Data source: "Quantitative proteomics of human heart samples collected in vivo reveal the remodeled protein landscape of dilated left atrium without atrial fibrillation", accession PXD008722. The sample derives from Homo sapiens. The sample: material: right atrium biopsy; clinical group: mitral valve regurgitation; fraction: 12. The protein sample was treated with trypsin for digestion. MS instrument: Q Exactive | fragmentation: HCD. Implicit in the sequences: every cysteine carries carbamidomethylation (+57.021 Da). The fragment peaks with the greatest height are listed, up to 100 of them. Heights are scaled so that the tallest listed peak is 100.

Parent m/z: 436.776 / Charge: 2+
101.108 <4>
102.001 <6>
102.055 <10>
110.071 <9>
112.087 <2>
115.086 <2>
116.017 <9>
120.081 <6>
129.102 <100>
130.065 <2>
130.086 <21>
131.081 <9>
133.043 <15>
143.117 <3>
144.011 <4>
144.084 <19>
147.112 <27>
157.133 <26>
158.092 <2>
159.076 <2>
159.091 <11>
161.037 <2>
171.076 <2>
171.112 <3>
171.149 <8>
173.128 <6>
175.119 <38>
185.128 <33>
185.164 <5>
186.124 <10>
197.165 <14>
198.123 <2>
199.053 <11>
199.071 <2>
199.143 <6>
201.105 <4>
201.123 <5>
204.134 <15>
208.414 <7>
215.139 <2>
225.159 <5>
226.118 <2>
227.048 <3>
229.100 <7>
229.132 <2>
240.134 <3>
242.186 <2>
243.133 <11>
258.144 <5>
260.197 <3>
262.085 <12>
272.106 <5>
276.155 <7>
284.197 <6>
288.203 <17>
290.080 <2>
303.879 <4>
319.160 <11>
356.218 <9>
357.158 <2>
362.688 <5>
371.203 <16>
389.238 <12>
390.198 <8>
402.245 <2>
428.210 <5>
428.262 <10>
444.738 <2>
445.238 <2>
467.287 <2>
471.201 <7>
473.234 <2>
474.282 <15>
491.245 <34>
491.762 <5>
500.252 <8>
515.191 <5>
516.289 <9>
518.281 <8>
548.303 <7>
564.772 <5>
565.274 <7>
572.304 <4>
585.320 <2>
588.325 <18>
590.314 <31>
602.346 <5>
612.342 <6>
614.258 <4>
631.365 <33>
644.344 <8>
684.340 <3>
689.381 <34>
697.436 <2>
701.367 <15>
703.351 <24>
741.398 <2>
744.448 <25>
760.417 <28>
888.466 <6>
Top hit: KILELEK, probability 0.65; alternatively KIIELEK, probability 0.30
Mass alone cannot separate the I and L versions.
Neutral mass: 871.537 Da
Ion assignments (top candidate): 129.10 y1-H2O, 631.37 y5, 147.11 y1, 744.45 y6, 130.09 y1-NH3, 389.24 y3, 428.26 parent-NH3++, 102.06 immonium E, 518.28 y4, 276.16 y2, 225.16 b2-NH3, 258.14 y2-H2O, 101.11 a1, 242.19 b2, 467.29 b4-NH3
Probable co-eluting peptide: IAVVTADGK (2+), giving 185.13 b2, 204.13 y2, 284.20 b3, 319.16 y3, 390.20 y4, 491.25 y5, 590.31 y6, 689.38 y7, 760.42 y8